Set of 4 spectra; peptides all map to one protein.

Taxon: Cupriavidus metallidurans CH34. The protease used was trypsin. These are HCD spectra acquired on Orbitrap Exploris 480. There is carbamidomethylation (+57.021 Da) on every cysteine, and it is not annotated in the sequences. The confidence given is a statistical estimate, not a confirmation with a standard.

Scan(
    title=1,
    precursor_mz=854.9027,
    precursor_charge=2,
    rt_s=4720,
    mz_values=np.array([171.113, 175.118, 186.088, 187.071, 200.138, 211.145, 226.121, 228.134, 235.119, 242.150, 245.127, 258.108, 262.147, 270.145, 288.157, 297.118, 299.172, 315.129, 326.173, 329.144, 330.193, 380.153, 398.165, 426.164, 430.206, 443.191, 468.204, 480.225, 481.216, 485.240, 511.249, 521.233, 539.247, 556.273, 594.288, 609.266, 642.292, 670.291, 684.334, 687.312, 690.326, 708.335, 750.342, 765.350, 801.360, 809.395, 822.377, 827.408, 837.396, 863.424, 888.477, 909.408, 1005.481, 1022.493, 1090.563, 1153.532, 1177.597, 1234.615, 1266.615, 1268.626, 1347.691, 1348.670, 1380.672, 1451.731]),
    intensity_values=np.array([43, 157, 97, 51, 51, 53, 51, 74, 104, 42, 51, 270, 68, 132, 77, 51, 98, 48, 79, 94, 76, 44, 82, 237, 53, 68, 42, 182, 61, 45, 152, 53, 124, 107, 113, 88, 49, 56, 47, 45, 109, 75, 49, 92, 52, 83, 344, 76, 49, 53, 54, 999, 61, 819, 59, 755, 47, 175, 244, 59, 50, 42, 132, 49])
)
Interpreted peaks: {"175.118": "y1 +R", "262.147": "y2 +S", "480.225": "y4 +SM", "609.266": "y5 +E", "708.335": "y6 +V", "765.350": "y7 +G", "822.377": "y8 +G", "909.408": "y9 +S", "1022.493": "y10 +I", "1153.532": "y11 +M", "1266.615": "y12 +L", "1380.672": "y13 +N", "258.108": "b3 +AGE", "329.144": "b4 +A", "443.191": "b5 +N", "556.273": "b6 +L", "687.312": "b7 +M", "245.127": "y2-17", "690.326": "y6-18", "426.164": "b5-17", "539.247": "b6-17", "670.291": "b7-17", "186.088": "internal AN", "187.071": "internal GE", "200.138": "internal NL-28", "228.134": "internal NL", "297.118": "internal EAN-18", "299.172": "internal ANL", "315.129": "internal EAN"}
Best hit: AGEANLMISGGVESMSR, probability 0.99

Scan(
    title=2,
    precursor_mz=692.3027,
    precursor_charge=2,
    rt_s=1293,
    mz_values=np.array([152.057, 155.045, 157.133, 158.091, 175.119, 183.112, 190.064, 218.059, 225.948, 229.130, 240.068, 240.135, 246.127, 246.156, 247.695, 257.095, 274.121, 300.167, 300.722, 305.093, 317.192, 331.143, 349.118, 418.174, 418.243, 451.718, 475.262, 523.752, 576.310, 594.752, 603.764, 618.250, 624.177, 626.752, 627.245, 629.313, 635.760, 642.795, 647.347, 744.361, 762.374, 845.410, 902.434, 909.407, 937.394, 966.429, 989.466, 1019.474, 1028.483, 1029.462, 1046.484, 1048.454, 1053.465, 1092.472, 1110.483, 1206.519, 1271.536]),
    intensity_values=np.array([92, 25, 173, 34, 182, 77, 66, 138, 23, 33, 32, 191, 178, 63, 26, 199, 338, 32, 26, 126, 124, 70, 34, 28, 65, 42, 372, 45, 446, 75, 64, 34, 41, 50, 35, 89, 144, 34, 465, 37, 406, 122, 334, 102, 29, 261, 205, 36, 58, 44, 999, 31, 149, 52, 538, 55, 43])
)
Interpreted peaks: {"175.119": "y1 +R", "246.156": "y2 +A", "317.192": "y3 +A", "418.243": "y4 +T", "475.262": "y5 +G", "576.310": "y6 +T", "647.347": "y7 +A", "762.374": "y8 +D", "909.407": "y9 +M[Oxidation]", "966.429": "y10 +G", "1053.465": "y11 +S", "1110.483": "y12 +G", "635.760": "y13^2 +C", "274.121": "b2 +LC", "331.143": "b3 +G", "418.174": "b4 +S", "158.091": "y1-17", "229.130": "y2-17", "300.167": "y3-17", "744.361": "y8-18", "845.410": "y9-64", "902.434": "y10-64", "989.466": "y11-64", "1046.484": "y12-64", "1092.472": "y12-18", "1206.519": "y13-64", "603.764": "y13-64^2", "626.752": "y13-18^2", "627.245": "y13-17^2", "246.127": "a2", "190.064": "internal CG-28", "218.059": "internal CG", "305.093": "internal CGS", "349.118": "internal GSGM[Oxidation]"}
Best hit: LCGSGM[Oxidation]DATGTAAR, probability 0.99

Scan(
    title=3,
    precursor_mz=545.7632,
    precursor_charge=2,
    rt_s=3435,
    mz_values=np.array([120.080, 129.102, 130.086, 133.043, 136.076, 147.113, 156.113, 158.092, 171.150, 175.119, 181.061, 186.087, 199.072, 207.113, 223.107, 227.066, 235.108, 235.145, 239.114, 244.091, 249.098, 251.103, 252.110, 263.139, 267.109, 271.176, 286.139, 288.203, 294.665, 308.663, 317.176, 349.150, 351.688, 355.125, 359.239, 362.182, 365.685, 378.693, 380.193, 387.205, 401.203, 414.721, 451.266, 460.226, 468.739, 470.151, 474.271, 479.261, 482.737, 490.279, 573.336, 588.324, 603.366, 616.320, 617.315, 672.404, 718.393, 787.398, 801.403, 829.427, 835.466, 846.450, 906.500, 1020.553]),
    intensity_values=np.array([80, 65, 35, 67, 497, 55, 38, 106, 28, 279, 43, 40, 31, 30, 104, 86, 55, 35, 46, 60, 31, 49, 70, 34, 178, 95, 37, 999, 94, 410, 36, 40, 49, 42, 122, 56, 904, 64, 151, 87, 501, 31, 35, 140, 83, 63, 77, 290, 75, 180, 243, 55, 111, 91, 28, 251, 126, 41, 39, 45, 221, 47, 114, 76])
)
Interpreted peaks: {"175.119": "y1 +R", "288.203": "y2 +L", "359.239": "y3 +A", "490.279": "y4 +M", "603.366": "y5 +L", "718.393": "y6 +D", "846.450": "y7 +Q", "158.092": "y1-17", "271.176": "y2-17", "829.427": "y7-17", "414.721": "y7-18^2", "227.066": "b2-18", "355.125": "b3-18", "470.151": "b4-18"}
Best hit: EDQDLMALR, probability 0.99
Likely co-fragmented peptide: HEIVHNAYVVADLR (3+), giving b2 267.109, b3 380.193, b4 479.261, y5 573.336, b5 616.320, y6 672.404, b7 801.403, y7 835.466, y8 906.500, y9 1020.553

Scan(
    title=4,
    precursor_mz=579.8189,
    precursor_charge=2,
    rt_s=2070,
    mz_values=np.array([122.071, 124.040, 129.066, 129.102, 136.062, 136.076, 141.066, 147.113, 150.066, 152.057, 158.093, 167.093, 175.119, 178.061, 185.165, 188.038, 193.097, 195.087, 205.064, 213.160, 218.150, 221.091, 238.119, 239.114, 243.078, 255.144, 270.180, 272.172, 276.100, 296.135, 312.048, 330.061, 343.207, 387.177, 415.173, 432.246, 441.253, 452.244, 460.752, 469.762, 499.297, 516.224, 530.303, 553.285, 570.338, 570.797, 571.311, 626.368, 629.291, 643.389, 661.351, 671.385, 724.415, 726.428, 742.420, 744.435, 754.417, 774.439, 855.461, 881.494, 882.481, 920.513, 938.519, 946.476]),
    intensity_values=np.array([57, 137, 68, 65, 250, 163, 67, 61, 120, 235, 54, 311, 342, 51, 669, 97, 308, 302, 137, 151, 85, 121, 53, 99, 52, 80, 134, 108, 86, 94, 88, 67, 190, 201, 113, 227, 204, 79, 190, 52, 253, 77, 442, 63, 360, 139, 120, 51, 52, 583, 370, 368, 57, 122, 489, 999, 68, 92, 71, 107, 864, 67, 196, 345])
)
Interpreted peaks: {"175.119": "y1 +R", "272.172": "y2 +P", "343.207": "y3 +A", "499.297": "y5 +GV", "570.338": "y6 +A", "671.385": "y7 +T", "742.420": "y8 +A", "946.476": "y10 +GM[Oxidation]", "213.160": "b2 +IV", "270.180": "b3 +G", "158.093": "y1-17", "255.144": "y2-17", "724.415": "y8-18", "882.481": "y10-64", "920.513": "b11-64", "185.165": "a2", "571.311": "prec-17^2", "276.100": "internal GM[Oxidation]A"}
Best hit: IVGM[Oxidation]ATAGVAPR, probability 0.99

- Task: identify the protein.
  Beta-ketoadipyl-CoA thiolase (Rmet_3669, Q1LH35).

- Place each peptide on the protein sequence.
  LCGSGMDATGTAAR (89-102), AGEANLMISGGVESMSR (106-122), EDQDLMALR (179-187), IVGMATAGVAPR (281-292).

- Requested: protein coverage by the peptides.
  The coverage comes to 52 of 400 residues, or 13%.